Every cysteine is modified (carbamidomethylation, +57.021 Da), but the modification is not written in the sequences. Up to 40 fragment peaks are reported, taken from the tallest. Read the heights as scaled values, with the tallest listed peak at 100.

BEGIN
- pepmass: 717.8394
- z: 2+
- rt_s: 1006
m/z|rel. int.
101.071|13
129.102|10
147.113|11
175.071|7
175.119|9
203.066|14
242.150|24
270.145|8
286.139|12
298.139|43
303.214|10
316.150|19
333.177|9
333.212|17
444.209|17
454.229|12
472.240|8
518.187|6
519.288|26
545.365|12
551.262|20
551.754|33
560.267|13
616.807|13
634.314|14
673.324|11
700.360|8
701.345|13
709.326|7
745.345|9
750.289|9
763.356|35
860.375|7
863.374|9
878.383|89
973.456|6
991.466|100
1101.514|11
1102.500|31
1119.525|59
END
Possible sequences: {"DSIQLDEDSERK": "almost certain"}
Elemental formula: C57H95N17O26; Monoisotopic mass: 1433.6634 Da; Matched intensity: 82%; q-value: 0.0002; Precursor neutral mass: 1433.664 Da; Residues the ladder does not order: D1-S2, S9-E10
Matched peaks: 147.113 -> y1, 303.214 -> y2, 519.288 -> y4, 634.314 -> y5, 763.356 -> y6, 878.383 -> y7, 991.466 -> y8, 1119.525 -> y9, 560.267 -> y9 2+, 616.807 -> y10 2+, 203.066 -> b2, 316.150 -> b3, 444.209 -> b4, 129.102 -> y1-H2O, 745.345 -> y6-H2O, 860.375 -> y7-H2O, 973.456 -> y8-H2O, 1101.514 -> y9-H2O, 1102.500 -> y9-NH3, 551.262 -> y9-H2O 2+, 551.754 -> y9-NH3 2+, 298.139 -> b3-H2O, 175.071 -> a2, 709.326 -> p-NH3 2+, 242.150 -> internal-IQ, 101.071 -> imm Q

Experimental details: The sample is from Homo sapiens. Digestion of the proteins employed trypsin. Tandem mass spectra were obtained on Q Exactive by means of HCD fragmentation.